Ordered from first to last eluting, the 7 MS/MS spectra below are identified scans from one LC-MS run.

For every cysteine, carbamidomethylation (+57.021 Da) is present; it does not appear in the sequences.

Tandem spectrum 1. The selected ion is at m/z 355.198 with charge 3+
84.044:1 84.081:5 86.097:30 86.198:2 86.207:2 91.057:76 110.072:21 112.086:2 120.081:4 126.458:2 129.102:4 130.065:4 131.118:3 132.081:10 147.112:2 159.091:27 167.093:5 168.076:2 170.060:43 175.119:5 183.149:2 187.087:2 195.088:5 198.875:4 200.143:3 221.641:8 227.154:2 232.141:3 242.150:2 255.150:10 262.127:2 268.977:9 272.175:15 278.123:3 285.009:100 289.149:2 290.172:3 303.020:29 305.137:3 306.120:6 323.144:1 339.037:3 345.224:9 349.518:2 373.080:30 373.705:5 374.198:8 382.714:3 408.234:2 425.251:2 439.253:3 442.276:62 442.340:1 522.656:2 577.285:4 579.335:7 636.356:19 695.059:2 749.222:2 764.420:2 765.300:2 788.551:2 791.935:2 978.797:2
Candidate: WLGRFTQR
Reliability: highly likely
Elemental formula: C49H74N16O11
Matched intensity: 17%
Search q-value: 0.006
Taxon: Sordaria macrospora
Interpreted peaks:
84.044 1 imm Q-NH3
84.081 5 unknown
86.097 30 imm L/I
86.198 2 unknown
86.207 2 unknown
91.057 76 unknown
110.072 21 unknown
112.086 2 imm R-NH3
120.081 4 imm F
126.458 2 unknown
129.102 4 unknown
130.065 4 unknown
131.118 3 unknown
132.081 10 unknown
147.112 2 unknown
159.091 27 imm W
167.093 5 unknown
168.076 2 unknown
170.060 43 unknown
175.119 5 y(1)
183.149 2 unknown
187.087 2 unknown
195.088 5 unknown
198.875 4 unknown
200.143 3 unknown
221.641 8 unknown
227.154 2 unknown
232.141 3 unknown
242.150 2 unknown
255.150 10 unknown
262.127 2 unknown
268.977 9 unknown
272.175 15 a(2)
278.123 3 unknown
285.009 100 unknown
289.149 2 unknown
290.172 3 unknown
303.020 29 unknown
305.137 3 unknown
306.120 6 unknown
323.144 1 unknown
339.037 3 unknown
345.224 9 unknown
349.518 2 parent-NH3+++
373.080 30 unknown
373.705 5 y(6)-H2O++
374.198 8 y(6)-NH3++
382.714 3 y(6)++
408.234 2 unknown
425.251 2 unknown
439.253 3 y(7)++
442.276 62 unknown
442.340 1 unknown
522.656 2 unknown
577.285 4 unknown
579.335 7 unknown
636.356 19 unknown
695.059 2 unknown
749.222 2 unknown
764.420 2 y(6)
765.300 2 unknown
788.551 2 unknown
791.935 2 unknown
978.797 2 unknown

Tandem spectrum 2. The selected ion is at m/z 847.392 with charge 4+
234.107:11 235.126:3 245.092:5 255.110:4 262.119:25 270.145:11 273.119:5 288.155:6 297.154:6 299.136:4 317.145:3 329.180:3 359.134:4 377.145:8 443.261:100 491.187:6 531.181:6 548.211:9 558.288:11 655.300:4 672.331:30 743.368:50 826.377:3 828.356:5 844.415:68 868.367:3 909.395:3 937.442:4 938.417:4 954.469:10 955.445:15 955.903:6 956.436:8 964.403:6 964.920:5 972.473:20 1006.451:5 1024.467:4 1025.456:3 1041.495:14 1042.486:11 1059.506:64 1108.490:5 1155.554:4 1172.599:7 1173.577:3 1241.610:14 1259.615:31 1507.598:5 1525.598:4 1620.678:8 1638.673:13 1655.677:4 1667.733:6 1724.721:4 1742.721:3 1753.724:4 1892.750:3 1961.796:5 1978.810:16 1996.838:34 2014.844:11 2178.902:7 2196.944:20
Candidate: NFDNGPSGSTEGHQNLSGQSISLSQTANDPQAK
Reliability: almost certain
Elemental formula: C138H216N44O56
Matched intensity: 84%
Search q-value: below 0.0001
Taxon: Sordaria macrospora
Interpreted peaks:
234.107 11 unknown
235.126 3 unknown
245.092 5 b(2)-NH3
255.110 4 internal SGQ-H2O
262.119 25 b(2)
270.145 11 internal SIS-H2O
273.119 5 internal SGQ
288.155 6 internal SIS
297.154 6 internal PQA
299.136 4 internal GPSG
317.145 3 internal SQT
329.180 3 y(3)-NH3
359.134 4 b(3)-H2O
377.145 8 b(3)
443.261 100 y(4)
491.187 6 b(4)
531.181 6 b(5)-NH3
548.211 9 b(5)
558.288 11 y(5)
655.300 4 y(6)-NH3
672.331 30 y(6)
743.368 50 y(7)
826.377 3 unknown
828.356 5 b(16)++
844.415 68 y(8)
868.367 3 unknown
909.395 3 unknown
937.442 4 unknown
938.417 4 unknown
954.469 10 y(9)-H2O
955.445 15 y(9)-NH3
955.903 6 b(19)-NH3++
956.436 8 unknown
964.403 6 b(19)++
964.920 5 unknown
972.473 20 y(9)
1006.451 5 unknown
1024.467 4 unknown
1025.456 3 unknown
1041.495 14 y(10)-H2O
1042.486 11 y(31)+++
1059.506 64 y(10)
1108.490 5 unknown
1155.554 4 y(11)-NH3
1172.599 7 y(11)
1173.577 3 unknown
1241.610 14 y(12)-H2O
1259.615 31 y(12)
1507.598 5 unknown
1525.598 4 b(15)-NH3
1620.678 8 unknown
1638.673 13 b(16)-NH3
1655.677 4 unknown
1667.733 6 unknown
1724.721 4 b(17)-H2O
1742.721 3 b(17)
1753.724 4 unknown
1892.750 3 unknown
1961.796 5 unknown
1978.810 16 unknown
1996.838 34 b(20)-H2O
2014.844 11 b(20)
2178.902 7 unknown
2196.944 20 b(22)-H2O

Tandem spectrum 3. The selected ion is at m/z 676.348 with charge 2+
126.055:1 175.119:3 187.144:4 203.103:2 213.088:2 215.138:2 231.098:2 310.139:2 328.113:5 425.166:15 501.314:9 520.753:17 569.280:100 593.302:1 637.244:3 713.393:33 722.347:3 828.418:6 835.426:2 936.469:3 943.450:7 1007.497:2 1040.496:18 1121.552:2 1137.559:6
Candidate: LTPPDDPDLNVR
Reliability: almost certain
Elemental formula: C58H94N16O21
Matched intensity: 93%
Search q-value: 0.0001
Taxon: Sordaria macrospora
Interpreted peaks:
126.055 1 unknown
175.119 3 y(1)
187.144 4 a(2)
203.103 2 unknown
213.088 2 internal PD
215.138 2 b(2)
231.098 2 unknown
310.139 2 internal PPD
328.113 5 internal PDD
425.166 15 internal PPDD
501.314 9 y(4)
520.753 17 y(9)++
569.280 100 y(10)++
593.302 1 unknown
637.244 3 internal PPDDPD
713.393 33 y(6)
722.347 3 unknown
828.418 6 y(7)
835.426 2 unknown
936.469 3 unknown
943.450 7 y(8)
1007.497 2 unknown
1040.496 18 y(9)
1121.552 2 unknown
1137.559 6 y(10)
Further peaks fit a co-eluting peptide: TENATIEAAFER, charge 2, m/z 676.33; its peaks: b(2) (231.098), y(5) (593.302), y(6) (722.347), y(7) (835.426), y(10) (1121.552)

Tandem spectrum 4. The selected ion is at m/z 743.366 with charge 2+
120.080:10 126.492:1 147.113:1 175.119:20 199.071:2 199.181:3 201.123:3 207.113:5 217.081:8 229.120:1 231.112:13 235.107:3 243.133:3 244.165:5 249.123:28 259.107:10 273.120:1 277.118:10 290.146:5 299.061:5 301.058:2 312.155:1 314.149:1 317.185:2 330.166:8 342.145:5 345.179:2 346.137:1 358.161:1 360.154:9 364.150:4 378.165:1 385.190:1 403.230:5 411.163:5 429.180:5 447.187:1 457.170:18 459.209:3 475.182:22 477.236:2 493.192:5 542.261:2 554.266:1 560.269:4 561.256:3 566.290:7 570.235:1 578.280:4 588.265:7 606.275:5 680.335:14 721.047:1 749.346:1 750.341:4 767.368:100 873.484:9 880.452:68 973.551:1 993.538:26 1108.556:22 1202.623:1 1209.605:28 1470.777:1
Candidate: EFTDLISNYLDR
Reliability: almost certain
Elemental formula: C66H100N16O23
Matched intensity: 80%
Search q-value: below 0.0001
Taxon: Sordaria macrospora
Interpreted peaks:
120.080 10 imm F
126.492 1 unknown
147.113 1 unknown
175.119 20 y(1)
199.071 2 internal TD-H2O
199.181 3 unknown
201.123 3 internal IS
207.113 5 unknown
217.081 8 internal TD
229.120 1 internal DL
231.112 13 unknown
235.107 3 unknown
243.133 3 unknown
244.165 5 unknown
249.123 28 a(2)
259.107 10 b(2)-H2O
273.120 1 y(2)-NH3
277.118 10 b(2)
290.146 5 y(2)
299.061 5 unknown
301.058 2 unknown
312.155 1 internal TDL-H2O
314.149 1 unknown
317.185 2 unknown
330.166 8 internal TDL
342.145 5 unknown
345.179 2 unknown
346.137 1 internal FTD-H2O
358.161 1 unknown
360.154 9 b(3)-H2O
364.150 4 internal FTD
378.165 1 b(3)
385.190 1 unknown
403.230 5 y(3)
411.163 5 unknown
429.180 5 unknown
447.187 1 unknown
457.170 18 unknown
459.209 3 unknown
475.182 22 b(4)-H2O
477.236 2 internal FTDL
493.192 5 b(4)
542.261 2 unknown
554.266 1 unknown
560.269 4 unknown
561.256 3 unknown
566.290 7 y(4)
570.235 1 unknown
578.280 4 a(5)
588.265 7 b(5)-H2O
606.275 5 b(5)
680.335 14 y(5)
721.047 1 unknown
749.346 1 unknown
750.341 4 y(6)-NH3
767.368 100 y(6)
873.484 9 unknown
880.452 68 y(7)
973.551 1 unknown
993.538 26 y(8)
1108.556 22 y(9)
1202.623 1 unknown
1209.605 28 y(10)
1470.777 1 unknown

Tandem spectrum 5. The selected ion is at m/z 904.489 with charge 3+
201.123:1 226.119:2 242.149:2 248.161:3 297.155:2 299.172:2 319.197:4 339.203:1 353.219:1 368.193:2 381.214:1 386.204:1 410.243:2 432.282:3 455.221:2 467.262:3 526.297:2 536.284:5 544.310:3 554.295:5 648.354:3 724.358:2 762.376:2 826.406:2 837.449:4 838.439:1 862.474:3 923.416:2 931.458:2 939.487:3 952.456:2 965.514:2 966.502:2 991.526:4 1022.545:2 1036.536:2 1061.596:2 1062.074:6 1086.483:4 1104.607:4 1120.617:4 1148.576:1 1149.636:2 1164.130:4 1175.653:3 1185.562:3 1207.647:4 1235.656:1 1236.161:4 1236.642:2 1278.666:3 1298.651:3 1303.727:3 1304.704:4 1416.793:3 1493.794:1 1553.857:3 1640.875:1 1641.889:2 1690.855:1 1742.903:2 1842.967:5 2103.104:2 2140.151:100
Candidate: AGLGSSVPSLTTSHLQALETLSELATK
Reliability: almost certain
Elemental formula: C117H199N31O42
Matched intensity: 60%
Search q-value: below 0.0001
Taxon: Sordaria macrospora
Interpreted peaks:
201.123 1 internal SL
226.119 2 unknown
242.149 2 b(3)
248.161 3 y(2)
297.155 2 unknown
299.172 2 b(4)
319.197 4 y(3)
339.203 1 unknown
353.219 1 unknown
368.193 2 b(5)-H2O
381.214 1 unknown
386.204 1 b(5)
410.243 2 unknown
432.282 3 y(4)
455.221 2 b(6)-H2O
467.262 3 unknown
526.297 2 unknown
536.284 5 unknown
544.310 3 unknown
554.295 5 b(7)-H2O
648.354 3 y(6)
724.358 2 unknown
762.376 2 unknown
826.406 2 unknown
837.449 4 unknown
838.439 1 unknown
862.474 3 unknown
923.416 2 unknown
931.458 2 unknown
939.487 3 unknown
952.456 2 unknown
965.514 2 unknown
966.502 2 unknown
991.526 4 y(9)
1022.545 2 unknown
1036.536 2 unknown
1061.596 2 unknown
1062.074 6 y(20)-NH3++
1086.483 4 unknown
1104.607 4 y(10)
1120.617 4 unknown
1148.576 1 unknown
1149.636 2 unknown
1164.130 4 unknown
1175.653 3 y(11)
1185.562 3 unknown
1207.647 4 unknown
1235.656 1 y(24)++
1236.161 4 unknown
1236.642 2 unknown
1278.666 3 unknown
1298.651 3 unknown
1303.727 3 unknown
1304.704 4 unknown
1416.793 3 y(13)
1493.794 1 unknown
1553.857 3 y(14)
1640.875 1 y(15)
1641.889 2 y(15) 13C
1690.855 1 unknown
1742.903 2 unknown
1842.967 5 y(17)
2103.104 2 unknown
2140.151 100 y(20)

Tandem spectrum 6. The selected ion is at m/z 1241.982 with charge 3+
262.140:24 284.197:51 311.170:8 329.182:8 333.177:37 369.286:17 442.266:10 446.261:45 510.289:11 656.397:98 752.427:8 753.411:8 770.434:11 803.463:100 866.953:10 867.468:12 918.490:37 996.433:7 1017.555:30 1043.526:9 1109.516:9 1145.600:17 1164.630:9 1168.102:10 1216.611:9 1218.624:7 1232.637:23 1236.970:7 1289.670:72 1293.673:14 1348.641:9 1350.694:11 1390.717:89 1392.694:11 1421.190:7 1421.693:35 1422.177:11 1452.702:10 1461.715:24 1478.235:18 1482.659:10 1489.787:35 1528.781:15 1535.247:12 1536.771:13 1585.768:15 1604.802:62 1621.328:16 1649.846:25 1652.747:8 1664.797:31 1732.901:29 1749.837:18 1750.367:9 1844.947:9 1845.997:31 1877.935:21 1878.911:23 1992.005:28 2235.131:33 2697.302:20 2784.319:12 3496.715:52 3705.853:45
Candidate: LIGLSANTLGSHEGWINDIKDVTGSQVDFPIIADK
Reliability: almost certain
Elemental formula: C166H263N43O54
Matched intensity: 70%
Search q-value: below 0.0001
Taxon: Sordaria macrospora
Interpreted peaks:
262.140 24 y(2)
284.197 51 b(3)
311.170 8 internal NTL-H2O
329.182 8 internal NTL
333.177 37 y(3)
369.286 17 unknown
442.266 10 unknown
446.261 45 y(4)
510.289 11 internal PIIAD
656.397 98 y(6)
752.427 8 b(8)-H2O
753.411 8 b(8)-NH3
770.434 11 b(8)
803.463 100 y(7)
866.953 10 y(16)++
867.468 12 unknown
918.490 37 y(8)
996.433 7 unknown
1017.555 30 y(9)
1043.526 9 unknown
1109.516 9 unknown
1145.600 17 y(10)
1164.630 9 b(12)
1168.102 10 unknown
1216.611 9 unknown
1218.624 7 unknown
1232.637 23 y(11)
1236.970 7 unknown
1289.670 72 y(12)
1293.673 14 b(13)
1348.641 9 unknown
1350.694 11 b(14)
1390.717 89 y(13)
1392.694 11 y(25)++
1421.190 7 y(26)++
1421.693 35 unknown
1422.177 11 unknown
1452.702 10 b(28)-NH3++
1461.715 24 unknown
1478.235 18 unknown
1482.659 10 unknown
1489.787 35 y(14)
1528.781 15 unknown
1535.247 12 unknown
1536.771 13 b(15)
1585.768 15 unknown
1604.802 62 y(15)
1621.328 16 unknown
1649.846 25 b(16)
1652.747 8 unknown
1664.797 31 unknown
1732.901 29 y(16)
1749.837 18 unknown
1750.367 9 unknown
1844.947 9 unknown
1845.997 31 y(17)
1877.935 21 unknown
1878.911 23 b(18)
1992.005 28 b(19)
2235.131 33 b(21)
2697.302 20 y(24)
2784.319 12 y(25)
3496.715 52 unknown
3705.853 45 unknown

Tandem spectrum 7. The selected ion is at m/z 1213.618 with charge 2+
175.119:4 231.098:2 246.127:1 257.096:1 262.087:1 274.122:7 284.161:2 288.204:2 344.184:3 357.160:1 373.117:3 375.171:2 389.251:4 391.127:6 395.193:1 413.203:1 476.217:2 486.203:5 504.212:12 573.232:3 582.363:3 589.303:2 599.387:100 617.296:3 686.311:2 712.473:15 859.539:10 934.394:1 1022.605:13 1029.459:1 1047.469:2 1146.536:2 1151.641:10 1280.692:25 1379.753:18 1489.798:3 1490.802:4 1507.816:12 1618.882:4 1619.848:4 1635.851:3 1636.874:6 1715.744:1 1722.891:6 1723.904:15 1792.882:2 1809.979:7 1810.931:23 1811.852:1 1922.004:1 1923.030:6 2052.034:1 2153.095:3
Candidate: ICTELSSQQVEEYFIPLTIR
Reliability: almost certain
Elemental formula: C108H172N26O35S
Matched intensity: 81%
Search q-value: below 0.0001
Taxon: Sordaria macrospora
Interpreted peaks:
175.119 4 y(1)
231.098 2 internal TE
246.127 1 a(2)
257.096 1 unknown
262.087 1 internal CT
274.122 7 b(2)
284.161 2 unknown
288.204 2 y(2)
344.184 3 internal TEL
357.160 1 b(3)-H2O
373.117 3 internal CTE-H2O
375.171 2 b(3)
389.251 4 y(3)
391.127 6 internal CTE
395.193 1 unknown
413.203 1 unknown
476.217 2 a(4)
486.203 5 b(4)-H2O
504.212 12 b(4)
573.232 3 unknown
582.363 3 y(5)-NH3
589.303 2 a(5)
599.387 100 y(5)
617.296 3 b(5)
686.311 2 b(6)-H2O
712.473 15 y(6)
859.539 10 y(7)
934.394 1 unknown
1022.605 13 y(8)
1029.459 1 b(9)-H2O
1047.469 2 b(9)
1146.536 2 b(10)
1151.641 10 y(9)
1280.692 25 y(10)
1379.753 18 y(11)
1489.798 3 y(12)-H2O
1490.802 4 y(12)-NH3
1507.816 12 y(12)
1618.882 4 unknown
1619.848 4 unknown
1635.851 3 y(13)
1636.874 6 unknown
1715.744 1 unknown
1722.891 6 y(14)
1723.904 15 unknown
1792.882 2 y(15)-NH3
1809.979 7 unknown
1810.931 23 unknown
1811.852 1 unknown
1922.004 1 unknown
1923.030 6 y(16)
2052.034 1 y(17)
2153.095 3 y(18)

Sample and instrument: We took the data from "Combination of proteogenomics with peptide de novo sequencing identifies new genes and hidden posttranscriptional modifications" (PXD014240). The origin of the sample is Sordaria macrospora. The digest was prepared with trypsin.